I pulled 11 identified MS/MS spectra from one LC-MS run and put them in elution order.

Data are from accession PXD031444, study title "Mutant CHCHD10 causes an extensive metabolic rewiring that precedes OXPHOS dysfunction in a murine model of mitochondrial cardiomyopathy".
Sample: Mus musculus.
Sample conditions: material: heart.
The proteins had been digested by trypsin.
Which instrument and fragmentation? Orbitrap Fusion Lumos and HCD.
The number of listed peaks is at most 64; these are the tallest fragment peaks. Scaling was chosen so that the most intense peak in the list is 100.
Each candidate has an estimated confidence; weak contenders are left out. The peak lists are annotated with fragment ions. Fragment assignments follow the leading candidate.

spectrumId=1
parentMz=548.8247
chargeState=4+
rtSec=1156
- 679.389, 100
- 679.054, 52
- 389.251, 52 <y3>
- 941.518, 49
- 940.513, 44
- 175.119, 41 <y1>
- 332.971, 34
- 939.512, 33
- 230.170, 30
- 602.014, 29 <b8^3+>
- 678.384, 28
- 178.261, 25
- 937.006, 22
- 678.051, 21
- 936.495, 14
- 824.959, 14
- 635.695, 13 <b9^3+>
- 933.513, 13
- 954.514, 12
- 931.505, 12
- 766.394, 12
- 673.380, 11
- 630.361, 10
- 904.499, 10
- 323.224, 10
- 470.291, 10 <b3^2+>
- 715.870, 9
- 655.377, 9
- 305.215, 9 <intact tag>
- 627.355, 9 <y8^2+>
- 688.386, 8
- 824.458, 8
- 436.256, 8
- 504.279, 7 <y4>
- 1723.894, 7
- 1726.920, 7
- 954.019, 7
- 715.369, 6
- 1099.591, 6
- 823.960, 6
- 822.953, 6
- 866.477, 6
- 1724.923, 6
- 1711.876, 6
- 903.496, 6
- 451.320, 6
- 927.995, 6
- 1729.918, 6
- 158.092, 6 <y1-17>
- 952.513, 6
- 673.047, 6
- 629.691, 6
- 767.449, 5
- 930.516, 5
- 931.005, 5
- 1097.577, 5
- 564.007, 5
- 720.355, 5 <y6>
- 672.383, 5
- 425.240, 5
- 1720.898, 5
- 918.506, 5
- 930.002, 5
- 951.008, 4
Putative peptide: [+304.2071]-SK[+304.2071]DK[+304.2071]TSEDTIR (firm)
Mass error: +3.1 ppm
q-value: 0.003
Species: Mus musculus
Residues whose order the peaks leave open: S1-D3, K4-T5, S6-E7

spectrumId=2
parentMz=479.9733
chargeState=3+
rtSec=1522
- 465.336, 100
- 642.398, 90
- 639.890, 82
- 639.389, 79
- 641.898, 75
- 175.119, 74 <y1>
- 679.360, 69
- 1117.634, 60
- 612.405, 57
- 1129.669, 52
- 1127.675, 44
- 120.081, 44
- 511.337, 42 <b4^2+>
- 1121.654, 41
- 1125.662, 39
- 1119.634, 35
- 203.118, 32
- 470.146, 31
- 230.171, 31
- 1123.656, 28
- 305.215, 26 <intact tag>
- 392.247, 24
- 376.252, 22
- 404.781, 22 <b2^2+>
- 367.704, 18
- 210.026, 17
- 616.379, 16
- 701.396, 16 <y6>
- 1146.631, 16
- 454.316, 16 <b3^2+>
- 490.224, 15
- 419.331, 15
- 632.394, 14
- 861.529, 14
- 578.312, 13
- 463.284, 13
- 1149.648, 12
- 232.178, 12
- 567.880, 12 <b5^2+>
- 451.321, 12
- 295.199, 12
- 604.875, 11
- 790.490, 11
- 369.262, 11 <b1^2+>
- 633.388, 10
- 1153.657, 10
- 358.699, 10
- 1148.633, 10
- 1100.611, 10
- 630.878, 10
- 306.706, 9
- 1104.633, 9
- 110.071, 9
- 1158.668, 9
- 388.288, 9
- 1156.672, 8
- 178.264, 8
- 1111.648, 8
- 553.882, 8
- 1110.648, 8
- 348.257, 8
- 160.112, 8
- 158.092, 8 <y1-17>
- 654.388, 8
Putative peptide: [+304.2071]-K[+304.2071]AVNLER (good)
Mass error: +1.4 ppm
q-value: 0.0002
Species: Mus musculus
Residues whose order the peaks leave open: none

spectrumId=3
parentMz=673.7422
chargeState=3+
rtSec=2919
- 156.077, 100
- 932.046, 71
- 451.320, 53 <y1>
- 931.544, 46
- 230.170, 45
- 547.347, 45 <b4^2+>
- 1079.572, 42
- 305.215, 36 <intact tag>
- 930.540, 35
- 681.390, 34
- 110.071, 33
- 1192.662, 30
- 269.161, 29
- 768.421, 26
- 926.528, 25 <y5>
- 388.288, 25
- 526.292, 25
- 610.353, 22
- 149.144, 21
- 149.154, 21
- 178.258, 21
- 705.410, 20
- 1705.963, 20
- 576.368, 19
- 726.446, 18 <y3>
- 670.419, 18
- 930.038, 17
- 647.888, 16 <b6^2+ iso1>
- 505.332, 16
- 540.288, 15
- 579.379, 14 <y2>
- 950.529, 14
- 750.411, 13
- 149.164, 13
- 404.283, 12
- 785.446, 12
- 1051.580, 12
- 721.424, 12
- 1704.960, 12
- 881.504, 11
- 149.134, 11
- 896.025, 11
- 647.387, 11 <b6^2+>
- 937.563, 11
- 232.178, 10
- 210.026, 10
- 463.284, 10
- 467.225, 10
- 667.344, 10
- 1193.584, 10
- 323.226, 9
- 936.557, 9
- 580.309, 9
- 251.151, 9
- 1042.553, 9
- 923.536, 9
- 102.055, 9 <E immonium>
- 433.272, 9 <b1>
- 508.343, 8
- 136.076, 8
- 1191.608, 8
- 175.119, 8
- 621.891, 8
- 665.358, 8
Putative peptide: [+304.2071]-QK[+304.2071]LDAEFQK[+304.2071] (good)
Mass error: +3.2 ppm
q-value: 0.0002
Species: Mus musculus
Residues whose order the peaks leave open: K2-D4, A5-E6

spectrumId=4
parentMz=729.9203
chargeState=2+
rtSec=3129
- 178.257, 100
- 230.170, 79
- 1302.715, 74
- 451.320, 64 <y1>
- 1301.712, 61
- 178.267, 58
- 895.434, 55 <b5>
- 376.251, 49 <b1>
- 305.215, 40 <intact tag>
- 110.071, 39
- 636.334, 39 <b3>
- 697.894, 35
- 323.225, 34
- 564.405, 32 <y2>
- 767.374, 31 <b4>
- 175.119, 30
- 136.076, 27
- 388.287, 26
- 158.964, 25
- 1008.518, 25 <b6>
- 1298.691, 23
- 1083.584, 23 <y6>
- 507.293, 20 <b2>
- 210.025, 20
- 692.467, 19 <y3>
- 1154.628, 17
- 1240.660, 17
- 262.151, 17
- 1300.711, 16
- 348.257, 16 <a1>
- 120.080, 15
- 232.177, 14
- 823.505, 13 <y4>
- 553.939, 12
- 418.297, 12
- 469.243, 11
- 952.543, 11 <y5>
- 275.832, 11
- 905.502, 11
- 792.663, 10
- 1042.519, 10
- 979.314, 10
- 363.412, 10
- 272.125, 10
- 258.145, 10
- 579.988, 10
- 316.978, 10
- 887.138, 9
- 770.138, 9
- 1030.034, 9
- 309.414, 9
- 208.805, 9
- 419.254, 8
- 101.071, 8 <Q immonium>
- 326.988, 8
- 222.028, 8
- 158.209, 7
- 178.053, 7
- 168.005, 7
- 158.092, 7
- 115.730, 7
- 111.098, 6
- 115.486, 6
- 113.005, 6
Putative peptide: [+304.2071]-AMEMQIK[+304.2071] (firm)
Mass error: +2.0 ppm
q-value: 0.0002
Species: Mus musculus
Residues whose order the peaks leave open: none

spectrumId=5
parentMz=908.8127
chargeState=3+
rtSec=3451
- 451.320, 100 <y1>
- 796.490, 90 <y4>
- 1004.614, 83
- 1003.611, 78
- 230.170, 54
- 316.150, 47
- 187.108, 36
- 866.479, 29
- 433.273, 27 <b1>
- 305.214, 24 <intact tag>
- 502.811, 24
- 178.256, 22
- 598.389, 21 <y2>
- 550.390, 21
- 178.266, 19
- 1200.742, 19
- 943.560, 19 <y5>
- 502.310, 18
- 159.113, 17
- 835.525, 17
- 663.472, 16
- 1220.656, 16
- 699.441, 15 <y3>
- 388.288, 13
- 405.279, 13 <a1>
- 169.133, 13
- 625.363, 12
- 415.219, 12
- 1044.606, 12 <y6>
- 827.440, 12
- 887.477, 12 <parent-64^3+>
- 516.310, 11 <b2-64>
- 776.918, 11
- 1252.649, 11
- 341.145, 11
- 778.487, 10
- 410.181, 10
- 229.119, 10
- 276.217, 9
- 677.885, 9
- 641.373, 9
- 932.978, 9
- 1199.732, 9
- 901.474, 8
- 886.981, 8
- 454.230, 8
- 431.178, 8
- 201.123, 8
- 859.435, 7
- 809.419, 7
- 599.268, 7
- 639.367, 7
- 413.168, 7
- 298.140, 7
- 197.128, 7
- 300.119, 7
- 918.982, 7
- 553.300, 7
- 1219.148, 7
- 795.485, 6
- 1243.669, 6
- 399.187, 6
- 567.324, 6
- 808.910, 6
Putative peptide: [+304.2071]-QM[+15.9949]YGK[+304.2071]GEM[+15.9949]DTFPTFK[+304.2071] (firm)
Mass error: +1.5 ppm
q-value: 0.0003
Species: Mus musculus
Residues whose order the peaks leave open: M2-D9

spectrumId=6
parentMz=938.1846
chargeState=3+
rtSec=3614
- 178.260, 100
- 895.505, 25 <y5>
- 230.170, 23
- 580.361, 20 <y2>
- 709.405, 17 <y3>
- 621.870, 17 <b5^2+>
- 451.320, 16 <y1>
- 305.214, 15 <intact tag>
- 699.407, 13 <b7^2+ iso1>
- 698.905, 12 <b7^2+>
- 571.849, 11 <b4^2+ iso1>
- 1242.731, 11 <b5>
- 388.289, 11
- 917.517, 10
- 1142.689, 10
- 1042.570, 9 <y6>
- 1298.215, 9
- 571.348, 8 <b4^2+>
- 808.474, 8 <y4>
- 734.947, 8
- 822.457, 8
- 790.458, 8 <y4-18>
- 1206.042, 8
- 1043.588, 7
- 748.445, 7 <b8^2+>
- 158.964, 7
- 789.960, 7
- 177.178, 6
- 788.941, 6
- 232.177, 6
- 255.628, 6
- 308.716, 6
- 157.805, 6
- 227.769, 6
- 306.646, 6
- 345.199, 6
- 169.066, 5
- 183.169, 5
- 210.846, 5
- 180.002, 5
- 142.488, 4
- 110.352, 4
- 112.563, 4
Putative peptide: [+304.2071]-QK[+304.2071]FETPGVM[+15.9949]QFSVEEK[+304.2071] (firm)
Mass error: +0.8 ppm
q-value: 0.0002
Species: Mus musculus
Residues whose order the peaks leave open: Q1-E4, P6-G7, M9-Q10

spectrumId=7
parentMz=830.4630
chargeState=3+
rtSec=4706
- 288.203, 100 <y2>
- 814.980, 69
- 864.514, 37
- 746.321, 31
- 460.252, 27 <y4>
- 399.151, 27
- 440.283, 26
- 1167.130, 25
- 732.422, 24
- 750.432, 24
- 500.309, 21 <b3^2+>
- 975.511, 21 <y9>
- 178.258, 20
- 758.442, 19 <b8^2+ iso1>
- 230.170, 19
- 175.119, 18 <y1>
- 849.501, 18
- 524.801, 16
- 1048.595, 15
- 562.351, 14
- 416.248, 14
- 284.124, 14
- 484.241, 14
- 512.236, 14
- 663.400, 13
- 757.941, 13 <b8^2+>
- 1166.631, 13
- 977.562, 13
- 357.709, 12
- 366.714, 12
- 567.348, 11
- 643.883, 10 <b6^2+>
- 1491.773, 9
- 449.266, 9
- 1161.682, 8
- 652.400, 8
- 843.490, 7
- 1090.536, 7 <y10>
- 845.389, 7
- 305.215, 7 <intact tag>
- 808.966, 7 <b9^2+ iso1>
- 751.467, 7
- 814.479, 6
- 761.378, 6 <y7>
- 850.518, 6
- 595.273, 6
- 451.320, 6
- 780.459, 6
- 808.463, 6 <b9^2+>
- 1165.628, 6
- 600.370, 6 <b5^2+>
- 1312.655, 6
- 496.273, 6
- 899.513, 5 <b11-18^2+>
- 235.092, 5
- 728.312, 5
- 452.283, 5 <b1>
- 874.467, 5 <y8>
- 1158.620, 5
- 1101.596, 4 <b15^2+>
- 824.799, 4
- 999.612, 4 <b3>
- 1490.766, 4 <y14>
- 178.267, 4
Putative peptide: [+304.2071]-FK[+304.2071]DLSSIDTLSVDGDIR (firm)
Mass error: +0.1 ppm
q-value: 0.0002
Species: Mus musculus
Residues whose order the peaks leave open: K2-D3, L4-S5, S11-D13, G14-D15

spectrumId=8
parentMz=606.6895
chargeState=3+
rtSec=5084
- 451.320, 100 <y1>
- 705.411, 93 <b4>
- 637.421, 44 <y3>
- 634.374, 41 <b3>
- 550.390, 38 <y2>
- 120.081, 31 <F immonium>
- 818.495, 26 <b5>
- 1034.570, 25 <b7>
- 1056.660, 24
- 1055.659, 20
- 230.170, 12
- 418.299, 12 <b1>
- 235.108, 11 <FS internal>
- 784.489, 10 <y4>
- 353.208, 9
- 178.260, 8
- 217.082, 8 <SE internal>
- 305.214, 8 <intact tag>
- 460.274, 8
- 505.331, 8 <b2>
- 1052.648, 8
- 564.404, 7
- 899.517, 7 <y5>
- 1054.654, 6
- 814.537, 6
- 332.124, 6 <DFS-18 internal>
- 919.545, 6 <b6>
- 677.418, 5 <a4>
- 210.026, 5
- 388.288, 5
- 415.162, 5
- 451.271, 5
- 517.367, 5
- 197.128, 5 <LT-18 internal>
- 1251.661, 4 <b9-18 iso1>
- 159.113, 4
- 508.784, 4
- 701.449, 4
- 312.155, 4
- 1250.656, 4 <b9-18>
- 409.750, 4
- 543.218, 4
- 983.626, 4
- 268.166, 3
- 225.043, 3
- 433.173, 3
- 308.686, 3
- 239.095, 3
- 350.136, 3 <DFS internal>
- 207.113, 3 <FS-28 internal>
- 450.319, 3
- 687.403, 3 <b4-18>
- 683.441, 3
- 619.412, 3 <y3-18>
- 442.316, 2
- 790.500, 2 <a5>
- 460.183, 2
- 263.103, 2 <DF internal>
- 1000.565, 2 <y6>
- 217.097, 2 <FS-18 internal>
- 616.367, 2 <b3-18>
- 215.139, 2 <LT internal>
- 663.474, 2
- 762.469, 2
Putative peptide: [+304.2071]-LSEALTDFSVK[+304.2071] (firm)
Mass error: +1.9 ppm
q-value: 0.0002
Species: Mus musculus
Residues whose order the peaks leave open: none

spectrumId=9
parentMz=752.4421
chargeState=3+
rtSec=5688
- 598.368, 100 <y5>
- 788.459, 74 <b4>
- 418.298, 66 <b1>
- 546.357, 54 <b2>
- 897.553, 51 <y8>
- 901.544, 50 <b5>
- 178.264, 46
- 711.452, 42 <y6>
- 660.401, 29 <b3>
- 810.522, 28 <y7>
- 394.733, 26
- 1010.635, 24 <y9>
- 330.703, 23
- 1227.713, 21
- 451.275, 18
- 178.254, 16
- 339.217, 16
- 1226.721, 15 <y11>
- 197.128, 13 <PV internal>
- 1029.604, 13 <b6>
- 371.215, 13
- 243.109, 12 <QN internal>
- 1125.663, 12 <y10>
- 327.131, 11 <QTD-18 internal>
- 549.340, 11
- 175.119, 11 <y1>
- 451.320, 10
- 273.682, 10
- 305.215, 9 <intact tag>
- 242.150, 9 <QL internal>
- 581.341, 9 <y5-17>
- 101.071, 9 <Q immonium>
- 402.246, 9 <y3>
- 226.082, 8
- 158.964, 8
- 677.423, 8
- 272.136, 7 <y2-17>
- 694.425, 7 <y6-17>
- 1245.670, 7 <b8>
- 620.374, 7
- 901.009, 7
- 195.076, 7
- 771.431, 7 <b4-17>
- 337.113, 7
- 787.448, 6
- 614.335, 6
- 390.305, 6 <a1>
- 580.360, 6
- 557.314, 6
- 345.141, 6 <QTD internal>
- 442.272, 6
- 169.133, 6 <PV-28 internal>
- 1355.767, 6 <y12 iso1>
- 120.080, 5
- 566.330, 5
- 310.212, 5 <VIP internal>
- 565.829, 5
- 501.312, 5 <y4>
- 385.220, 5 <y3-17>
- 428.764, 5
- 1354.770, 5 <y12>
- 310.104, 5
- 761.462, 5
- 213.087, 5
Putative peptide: [+304.2071]-LQNQLQTDLSVIPVINR (firm)
Mass error: +3.3 ppm
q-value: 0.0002
Species: Mus musculus
Residues whose order the peaks leave open: I15-N16

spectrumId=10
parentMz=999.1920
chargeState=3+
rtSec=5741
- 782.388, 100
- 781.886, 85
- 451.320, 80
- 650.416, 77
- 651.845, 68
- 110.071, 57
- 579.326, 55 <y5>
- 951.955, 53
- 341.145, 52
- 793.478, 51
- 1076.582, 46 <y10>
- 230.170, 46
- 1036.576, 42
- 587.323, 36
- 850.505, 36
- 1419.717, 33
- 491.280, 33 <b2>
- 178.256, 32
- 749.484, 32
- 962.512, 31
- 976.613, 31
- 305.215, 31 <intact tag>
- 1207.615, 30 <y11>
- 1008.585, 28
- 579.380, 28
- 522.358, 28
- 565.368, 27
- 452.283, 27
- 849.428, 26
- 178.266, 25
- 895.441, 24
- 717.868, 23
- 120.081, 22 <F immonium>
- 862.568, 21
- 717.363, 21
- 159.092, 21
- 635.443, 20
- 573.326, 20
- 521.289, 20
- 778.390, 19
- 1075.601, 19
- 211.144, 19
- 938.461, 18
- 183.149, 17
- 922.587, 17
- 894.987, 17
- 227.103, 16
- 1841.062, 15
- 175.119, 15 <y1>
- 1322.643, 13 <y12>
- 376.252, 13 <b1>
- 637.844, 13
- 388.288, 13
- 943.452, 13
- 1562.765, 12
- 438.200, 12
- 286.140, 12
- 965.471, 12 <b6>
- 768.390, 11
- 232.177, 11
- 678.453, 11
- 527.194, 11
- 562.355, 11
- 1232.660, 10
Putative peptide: [+304.2071]-ADLSNC[+57.0215]LYK[+304.2071]DMPATIDSVFAR (good)
Mass error: +3.4 ppm
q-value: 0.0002
Species: Mus musculus
Residues whose order the peaks leave open: L3-C6, L7-K9, P12-D16, S17-A20
Apparently also in the isolation window: [+304.2071]-FILDGWHEMEPENPLFQPSPSM[+15.9949]NNLVAQK[+304.2071], 4+, precursor 999.01. Ions: y1 451.32, b2 565.37, y2 579.38, y3 650.42, b3 678.45, y4 749.48, b4 793.48, b5 850.51, y5 862.57, y6 976.61, b6 1036.58, b10 1562.77

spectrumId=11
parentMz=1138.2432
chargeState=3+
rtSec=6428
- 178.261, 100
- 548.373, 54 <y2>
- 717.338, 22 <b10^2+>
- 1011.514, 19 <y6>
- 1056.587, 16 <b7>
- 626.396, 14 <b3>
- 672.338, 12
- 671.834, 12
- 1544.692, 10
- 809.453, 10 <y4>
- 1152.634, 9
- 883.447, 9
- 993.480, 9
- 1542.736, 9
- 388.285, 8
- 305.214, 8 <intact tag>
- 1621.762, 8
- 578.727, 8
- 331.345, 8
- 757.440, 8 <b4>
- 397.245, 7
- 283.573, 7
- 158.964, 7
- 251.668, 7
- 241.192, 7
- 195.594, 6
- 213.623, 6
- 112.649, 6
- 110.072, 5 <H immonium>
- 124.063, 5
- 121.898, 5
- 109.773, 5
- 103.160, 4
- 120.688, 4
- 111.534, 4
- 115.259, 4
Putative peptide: [+304.2071]-AIHMALDC[+57.0215]C[+57.0215]GIAGPLEQFISDTC[+57.0215]PK[+304.2071] (good)
Mass error: +3.9 ppm
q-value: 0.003
Species: Mus musculus
Residues whose order the peaks leave open: A1-H3, A5-D7, C8-G10, I11-I19, S20-D21, T22-C23, P24-K25